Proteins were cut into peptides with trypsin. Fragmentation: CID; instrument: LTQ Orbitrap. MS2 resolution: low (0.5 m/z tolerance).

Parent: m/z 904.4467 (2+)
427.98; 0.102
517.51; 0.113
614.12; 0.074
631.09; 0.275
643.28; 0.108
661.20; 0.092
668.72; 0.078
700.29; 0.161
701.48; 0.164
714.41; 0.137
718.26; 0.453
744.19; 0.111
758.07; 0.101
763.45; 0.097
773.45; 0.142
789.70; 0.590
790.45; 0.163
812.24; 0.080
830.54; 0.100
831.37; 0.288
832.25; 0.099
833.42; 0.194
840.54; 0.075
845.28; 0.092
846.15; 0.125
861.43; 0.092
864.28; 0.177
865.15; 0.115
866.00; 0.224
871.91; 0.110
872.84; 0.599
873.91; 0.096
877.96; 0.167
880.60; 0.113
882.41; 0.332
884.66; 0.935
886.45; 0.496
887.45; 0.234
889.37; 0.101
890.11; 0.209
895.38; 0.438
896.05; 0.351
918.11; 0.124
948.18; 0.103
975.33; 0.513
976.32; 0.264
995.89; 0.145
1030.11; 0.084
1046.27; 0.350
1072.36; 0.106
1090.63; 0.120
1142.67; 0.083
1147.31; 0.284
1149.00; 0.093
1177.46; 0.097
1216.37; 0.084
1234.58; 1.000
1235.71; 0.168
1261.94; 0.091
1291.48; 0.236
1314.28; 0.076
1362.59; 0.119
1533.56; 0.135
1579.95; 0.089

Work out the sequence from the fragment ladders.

Given a precursor m/z of 904.4467 and a charge of 2+, the neutral mass equals 1806.879 Da.

The y series goes from the C-terminus, and its starting value is water plus a proton (19.018):
y? 631.09: +612.07 = residues left unassigned
y? 718.26: +87.17 = S
y? 831.37: +113.11 = L/I
y? 918.11: +86.74 = S
y? 975.33: +57.22 = G
y? 1046.27: +70.94 = A
y? 1147.31: +101.04 = T
y? 1234.58: +87.27 = S
y? 1362.59: +128.01 = K/Q
Taking the last y ion from MH+ leaves 445.30 = residues left unassigned

b ions, from the N-terminus, starting at a proton (1.007):
b? 661.20: +660.19 = residues left unassigned
b? 833.42: +172.22 = a gap that may be A + T, or D + G (this step gives no order)
b? 890.11: +56.69 = G
b? 1177.46: +287.35 = a gap that may be M + R, or T + W (this step gives no order)
b? 1291.48: +114.02 = a gap consistent with N, or G + G
b? 1533.56: +242.08 = a gap that may be E + L/I, or K/Q + N (this step gives no order)
From the last b ion up to MH+ less water: 256.32 = a gap consistent with K/Q + K/Q

From these steps alone: (445.30 Da)(K/Q)STAGSLS(114.02 Da)(242.08 Da)(256.32 Da). Mass does not tell L from I, so L stands for either.

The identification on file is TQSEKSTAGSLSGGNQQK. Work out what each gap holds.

The gap of 445.30 is TQSE, calculated 445.181.
The gap of 114.02 is GG, calculated 114.043.
The gap of 242.08 is NQ, calculated 242.102.
The gap of 256.32 is QK, calculated 256.154.
Peptide mass: 1806.871 Da (calculated).

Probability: 99%
Fragment annotation:
y6+: 631.09
y7+: 718.26
y8+: 831.37
y9+: 918.11
y10+: 975.33
y11+: 1046.27
y12+: 1147.31
y13+: 1234.58
y14+: 1362.59
y16++: 789.70
b6+: 661.20
b8+: 833.42
b9+: 890.11
b12+: 1177.46
b14+: 1291.48
b16+: 1533.56
y6-NH3+: 614.12
y7-H2O+: 700.29
b4-H2O+: 427.98
b6-H2O+: 643.28
b7-H2O+: 744.19
b11-H2O+: 1072.36
b13-H2O+ or y13-H2O+: 1216.37
precursor-H2O++: 895.38
y8+ 13C: 832.25
y10+ 13C: 976.32
y13+ 13C: 1235.71